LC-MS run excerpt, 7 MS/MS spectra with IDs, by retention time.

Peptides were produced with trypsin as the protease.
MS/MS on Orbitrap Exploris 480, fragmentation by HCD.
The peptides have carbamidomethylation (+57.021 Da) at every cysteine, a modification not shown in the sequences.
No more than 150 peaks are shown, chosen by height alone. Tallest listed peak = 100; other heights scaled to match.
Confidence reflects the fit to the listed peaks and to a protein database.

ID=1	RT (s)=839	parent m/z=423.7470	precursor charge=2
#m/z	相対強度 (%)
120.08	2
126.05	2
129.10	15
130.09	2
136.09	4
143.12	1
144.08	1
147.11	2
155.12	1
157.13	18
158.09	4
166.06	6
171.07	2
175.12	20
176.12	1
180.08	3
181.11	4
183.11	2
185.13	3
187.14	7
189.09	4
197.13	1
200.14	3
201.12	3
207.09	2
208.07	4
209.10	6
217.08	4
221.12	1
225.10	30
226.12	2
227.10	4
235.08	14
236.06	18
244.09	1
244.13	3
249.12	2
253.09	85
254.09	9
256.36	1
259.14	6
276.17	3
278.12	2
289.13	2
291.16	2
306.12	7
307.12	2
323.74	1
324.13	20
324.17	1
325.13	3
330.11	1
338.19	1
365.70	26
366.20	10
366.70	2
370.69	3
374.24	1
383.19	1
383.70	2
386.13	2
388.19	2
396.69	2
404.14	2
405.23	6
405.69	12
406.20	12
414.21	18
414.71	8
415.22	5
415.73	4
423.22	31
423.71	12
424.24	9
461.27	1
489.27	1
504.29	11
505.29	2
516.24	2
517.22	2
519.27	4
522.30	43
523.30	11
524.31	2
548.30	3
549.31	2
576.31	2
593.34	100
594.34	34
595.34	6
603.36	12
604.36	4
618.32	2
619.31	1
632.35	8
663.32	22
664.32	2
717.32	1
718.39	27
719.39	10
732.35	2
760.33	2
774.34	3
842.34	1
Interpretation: KDVVVMR
ID confidence: fairly high, 90%
Alternatives: none in contention
Peak assignments:
  718.39 y6
  175.12 y1
  603.36 y5
  504.29 y4
  719.39 y6 13C
  405.23 y3
  415.22 precursor-NH3++
  158.09 y1-NH3
  227.10 b2-NH3
  244.13 b2
  505.29 y4 13C
  388.19 y3-NH3
  289.13 y2-NH3
  226.12 b2-H2O
  176.12 y1 13C

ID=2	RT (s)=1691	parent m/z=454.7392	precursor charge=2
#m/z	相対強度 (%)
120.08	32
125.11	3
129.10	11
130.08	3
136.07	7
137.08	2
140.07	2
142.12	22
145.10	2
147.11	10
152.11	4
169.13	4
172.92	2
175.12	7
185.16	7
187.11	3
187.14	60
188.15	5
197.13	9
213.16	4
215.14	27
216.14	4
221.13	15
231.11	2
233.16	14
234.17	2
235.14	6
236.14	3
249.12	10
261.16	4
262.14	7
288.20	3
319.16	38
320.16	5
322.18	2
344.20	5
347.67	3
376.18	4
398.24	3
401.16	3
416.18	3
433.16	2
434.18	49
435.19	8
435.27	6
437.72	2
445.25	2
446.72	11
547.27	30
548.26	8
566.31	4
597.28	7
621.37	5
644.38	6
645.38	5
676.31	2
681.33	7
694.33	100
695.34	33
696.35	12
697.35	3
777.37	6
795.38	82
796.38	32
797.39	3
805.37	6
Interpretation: ITFIDGDK
ID confidence: high, 99%
Alternatives: none in contention
Peak assignments:
  694.33 y6
  795.38 y7
  187.14 a2
  434.18 y4
  319.16 y3
  695.34 y6 13C
  796.38 y7 13C
  120.08 imm F
  547.27 y5
  215.14 b2
  221.13 int(TF-CO)
  233.16 int(FI-CO)
  696.35 y6 13C2
  129.10 y1-H2O
  249.12 int(TF)
  147.11 y1
  197.13 b2-H2O
  435.19 y4 13C
  262.14 y2
  777.37 y7-H2O
  320.16 y3 13C
  344.20 b3-H2O
  188.15 a2 13C
  261.16 int(FI)
  376.18 int(FID)
  216.14 b2 13C
  416.18 y4-H2O
  130.08 y1-NH3
  401.16 int(IDGD)
  797.39 y7 13C2
  347.67 y6++
  697.35 y6 13C3
  234.17 int(FI-CO) 13C
  231.11 int(TF-H2O)

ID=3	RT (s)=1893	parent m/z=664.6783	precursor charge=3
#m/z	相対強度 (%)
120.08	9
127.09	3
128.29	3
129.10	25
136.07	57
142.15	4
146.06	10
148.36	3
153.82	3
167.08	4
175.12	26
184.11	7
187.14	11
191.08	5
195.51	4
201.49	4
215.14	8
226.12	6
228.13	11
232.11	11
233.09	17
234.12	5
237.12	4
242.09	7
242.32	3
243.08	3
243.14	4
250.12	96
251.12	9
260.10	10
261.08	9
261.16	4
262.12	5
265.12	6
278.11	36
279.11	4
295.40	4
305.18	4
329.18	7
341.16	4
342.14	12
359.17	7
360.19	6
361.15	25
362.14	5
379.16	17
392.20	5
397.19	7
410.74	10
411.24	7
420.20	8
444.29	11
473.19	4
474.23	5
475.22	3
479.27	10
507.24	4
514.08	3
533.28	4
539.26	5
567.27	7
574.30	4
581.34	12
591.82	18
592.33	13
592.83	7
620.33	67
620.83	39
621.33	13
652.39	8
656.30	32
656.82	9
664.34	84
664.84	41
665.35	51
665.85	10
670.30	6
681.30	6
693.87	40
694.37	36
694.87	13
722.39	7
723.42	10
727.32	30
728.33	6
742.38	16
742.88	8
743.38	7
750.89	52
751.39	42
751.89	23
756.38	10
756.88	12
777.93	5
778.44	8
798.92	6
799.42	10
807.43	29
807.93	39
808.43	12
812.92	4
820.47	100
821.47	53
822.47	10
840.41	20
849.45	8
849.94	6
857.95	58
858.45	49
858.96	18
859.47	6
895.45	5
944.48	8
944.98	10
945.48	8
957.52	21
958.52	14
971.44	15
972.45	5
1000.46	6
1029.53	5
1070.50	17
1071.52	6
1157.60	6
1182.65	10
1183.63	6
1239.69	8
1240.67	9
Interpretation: NYTLNFGPQHPAAHGVLR
ID confidence: high, 99%
Alternatives: none in contention
Peak assignments:
  820.47 y8
  250.12 a2
  620.33 y12++
  857.95 y16++
  136.07 imm Y
  821.47 y8 13C
  750.89 y14++
  858.45 y16++ 13C
  751.39 y14++ 13C
  693.87 y13++
  807.93 y15++ 13C
  620.83 y12++ 13C
  278.11 b2
  694.37 y13++ 13C
  807.43 y15++
  175.12 y1
  361.15 b3-H2O
  751.89 y14++ 13C2
  957.52 y9
  591.82 y11++
  858.96 y16++ 13C2
  379.16 b3
  742.38 y14-NH3++
  958.52 y9 13C
  694.87 y13++ 13C2
  592.33 y11++ 13C
  621.33 y12++ 13C2
  581.34 y5
  228.13 int(LN)
  187.14 int(TL-CO)
  444.29 y4
  799.42 y15-NH3++ 13C
  410.74 y8++
  723.42 y7
  479.27 y9++
  260.10 b2-H2O
  1182.65 y11
  251.12 a2 13C
  120.08 imm F
  261.08 b2-NH3
  742.88 y14-NH3++ 13C
  849.45 y16-NH3++
  215.14 int(TL)
  652.39 y6
  420.20 int(GPQH)
  743.38 y14-NH3++ 13C2
  329.18 int(TLN)
  592.83 y11++ 13C2
  411.24 y8++ 13C
  798.92 y15-NH3++
  226.12 int(PQ)
  265.12 int(YT)
  234.12 int(NF-CO)
  474.23 b4-H2O
  262.12 int(NF)
  237.12 int(YT-CO)
  279.11 b2 13C
  533.28 int(PAAHGV)
  475.22 b4-NH3
Probable second peptide in the scan: QMVMIGYSDSAK, 2+, precursor 665.31. Ions: y3 305.18, b3 359.17, y6 670.30, y7 727.32, y8 840.41, y9 971.44, y10 1070.50

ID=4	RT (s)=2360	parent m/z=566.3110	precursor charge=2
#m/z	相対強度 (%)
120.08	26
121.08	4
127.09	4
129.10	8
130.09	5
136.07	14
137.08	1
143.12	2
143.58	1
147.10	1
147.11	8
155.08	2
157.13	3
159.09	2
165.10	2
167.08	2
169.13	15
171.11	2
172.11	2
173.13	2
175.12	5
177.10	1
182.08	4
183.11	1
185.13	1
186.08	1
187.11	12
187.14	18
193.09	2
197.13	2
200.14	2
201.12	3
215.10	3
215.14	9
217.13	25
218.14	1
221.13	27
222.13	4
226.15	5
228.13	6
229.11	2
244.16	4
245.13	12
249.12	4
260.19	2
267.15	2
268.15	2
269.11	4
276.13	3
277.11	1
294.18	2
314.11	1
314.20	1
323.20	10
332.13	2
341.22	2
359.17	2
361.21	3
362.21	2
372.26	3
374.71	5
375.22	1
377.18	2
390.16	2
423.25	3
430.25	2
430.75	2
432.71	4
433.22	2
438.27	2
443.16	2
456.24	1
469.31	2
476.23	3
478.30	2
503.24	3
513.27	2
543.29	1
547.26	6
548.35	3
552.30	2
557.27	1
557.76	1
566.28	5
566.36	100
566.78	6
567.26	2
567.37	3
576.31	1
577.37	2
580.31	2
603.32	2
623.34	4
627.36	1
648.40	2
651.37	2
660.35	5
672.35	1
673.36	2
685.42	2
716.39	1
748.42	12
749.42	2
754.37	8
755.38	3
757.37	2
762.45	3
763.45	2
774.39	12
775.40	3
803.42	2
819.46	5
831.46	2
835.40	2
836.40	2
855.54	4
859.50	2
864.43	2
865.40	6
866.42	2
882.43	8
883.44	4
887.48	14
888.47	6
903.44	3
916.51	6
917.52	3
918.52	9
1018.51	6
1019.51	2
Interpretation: IMINLADVDK
ID confidence: fairly high, 90%
Alternatives: none in contention
Peak assignments:
  217.13 a2
  887.48 y8
  774.39 y7
  245.13 b2
  129.10 y1-H2O
  754.37 b7-NH3
  147.11 y1
  888.47 y8 13C
  547.26 y5
  1018.51 y9
  130.09 y1-NH3
  660.35 y6
  361.21 y3
  755.38 b7-NH3 13C
  775.40 y7 13C
  476.23 y4
  757.37 y7-NH3
  341.22 int(INL)
  1019.51 y9 13C
  359.17 int(MIN)
  362.21 y3 13C
  218.14 a2 13C
Probable second peptide in the scan: TLVAPYELVK, 2+, precursor 566.83. Ions: b2 215.14, b3 314.20, y6 748.42, y7 819.46, y8 918.52

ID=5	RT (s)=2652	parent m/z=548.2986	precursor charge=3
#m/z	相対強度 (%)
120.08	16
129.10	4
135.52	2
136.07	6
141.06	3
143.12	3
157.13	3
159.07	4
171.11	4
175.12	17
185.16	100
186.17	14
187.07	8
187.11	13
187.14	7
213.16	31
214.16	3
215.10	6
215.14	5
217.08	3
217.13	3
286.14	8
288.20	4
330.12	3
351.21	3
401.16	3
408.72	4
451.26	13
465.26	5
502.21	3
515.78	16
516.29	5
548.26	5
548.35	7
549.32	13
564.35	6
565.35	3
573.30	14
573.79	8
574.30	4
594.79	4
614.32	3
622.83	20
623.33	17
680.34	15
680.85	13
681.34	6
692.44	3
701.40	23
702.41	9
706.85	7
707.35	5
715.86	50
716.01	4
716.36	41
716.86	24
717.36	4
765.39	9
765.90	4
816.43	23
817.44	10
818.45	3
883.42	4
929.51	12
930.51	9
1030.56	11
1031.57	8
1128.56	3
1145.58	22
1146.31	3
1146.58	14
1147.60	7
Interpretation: LVADVDTLDHLYLR
ID confidence: high, 99%
Alternatives: none in contention
Peak assignments:
  185.16 a2
  715.86 y12++
  716.36 y12++ 13C
  213.16 b2
  716.86 y12++ 13C2
  701.40 y5
  816.43 y6
  1145.58 y9
  622.83 y10++
  623.33 y10++ 13C
  175.12 y1
  515.78 y8++
  680.34 y11++
  186.17 a2 13C
  1146.58 y9 13C
  573.30 y9++
  187.11 int(DV-CO)
  680.85 y11++ 13C
  451.26 y3
  929.51 y7
  1030.56 y8
  702.41 y5 13C
  930.51 y7 13C
  765.39 y13++
  1031.57 y8 13C
  187.07 int(AD)
  573.79 y9++ 13C
  286.14 int(VAD)
  187.14 int(TL-CO)
  706.85 y12-H2O++
  564.35 y4
  136.07 imm Y
  215.10 int(DV)
  516.29 y8++ 13C
  707.35 y12-H2O++ 13C
  465.26 y7++
  215.14 int(TL)
  159.07 int(AD-CO)
  288.20 y2
  171.11 int(VA)
  717.36 y12++ 13C3
  408.72 y6++
  765.90 y13++ 13C
  1128.56 y9-NH3
  143.12 int(VA-CO)
  214.16 b2 13C
  330.12 int(DVD)
  217.08 int(DT)
  614.32 y10-NH3++
  351.21 y5++
  401.16 int(ADVD)

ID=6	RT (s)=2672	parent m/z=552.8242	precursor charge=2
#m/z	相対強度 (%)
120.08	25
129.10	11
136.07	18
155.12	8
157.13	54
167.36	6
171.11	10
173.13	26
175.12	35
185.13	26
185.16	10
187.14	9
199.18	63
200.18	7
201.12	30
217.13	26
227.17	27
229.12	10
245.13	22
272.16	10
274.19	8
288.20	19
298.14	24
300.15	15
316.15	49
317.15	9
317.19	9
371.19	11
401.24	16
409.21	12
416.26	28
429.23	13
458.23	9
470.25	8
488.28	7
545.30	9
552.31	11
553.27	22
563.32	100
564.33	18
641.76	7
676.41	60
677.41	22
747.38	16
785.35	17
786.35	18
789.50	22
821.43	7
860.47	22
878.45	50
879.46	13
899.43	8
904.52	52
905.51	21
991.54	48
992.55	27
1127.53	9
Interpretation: LSDLLFVAAR
ID confidence: high, 99%
Alternatives: none in contention
Peak assignments:
  563.32 y5
  199.18 int(LL-CO)
  676.41 y6
  904.52 y8
  316.15 b3
  991.54 y9
  175.12 y1
  201.12 b2
  416.26 y4
  227.17 int(LL)
  992.55 y9 13C
  173.13 a2
  120.08 imm F
  298.14 b3-H2O
  789.50 y7
  677.41 y6 13C
  564.33 y5 13C
  401.24 a4
  429.23 b4
  171.11 int(VA)
  229.12 int(DL)
  317.15 b3 13C
  317.19 y3
  200.18 int(LL-CO) 13C

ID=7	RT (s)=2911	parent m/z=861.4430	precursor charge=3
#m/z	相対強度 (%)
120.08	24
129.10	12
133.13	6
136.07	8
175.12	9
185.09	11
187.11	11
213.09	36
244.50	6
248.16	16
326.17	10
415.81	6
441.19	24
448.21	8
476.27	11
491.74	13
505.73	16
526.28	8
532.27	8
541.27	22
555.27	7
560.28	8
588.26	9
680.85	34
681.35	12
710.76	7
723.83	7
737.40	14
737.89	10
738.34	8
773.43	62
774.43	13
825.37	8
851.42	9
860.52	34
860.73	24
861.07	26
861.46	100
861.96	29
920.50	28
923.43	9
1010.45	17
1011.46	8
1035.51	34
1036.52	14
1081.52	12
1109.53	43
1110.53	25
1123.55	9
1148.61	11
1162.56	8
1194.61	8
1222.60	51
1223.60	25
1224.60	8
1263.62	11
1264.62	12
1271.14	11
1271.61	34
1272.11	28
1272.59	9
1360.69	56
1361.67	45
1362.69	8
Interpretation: VSGQSTQHQGVLPDIDFPSIIDTK
ID confidence: fairly high, 90%
Alternatives: none in contention
Peak assignments:
  773.43 y7
  1360.69 y12
  1222.60 b12
  1109.53 b11
  213.09 int(PD)
  680.85 y12++
  1035.51 y9
  920.50 y8
  1110.53 b11 13C
  1223.60 b12 13C
  441.19 int(PDID)
  120.08 imm F
  1010.45 b10
  505.73 b10++
  248.16 y2
  737.40 y13++
  1036.52 y9 13C
  774.43 y7 13C
  681.35 y12++ 13C
  1264.62 y11 13C
  129.10 y1-H2O
  1148.61 y10
  476.27 y4
  187.11 b2
  185.09 int(PS)
  1263.62 y11
  326.17 int(LPD)
  588.26 int(PDIDF)
  1011.46 b10 13C
  825.37 b8
  526.28 int(PSIID)
  1194.61 a12
  555.27 b11++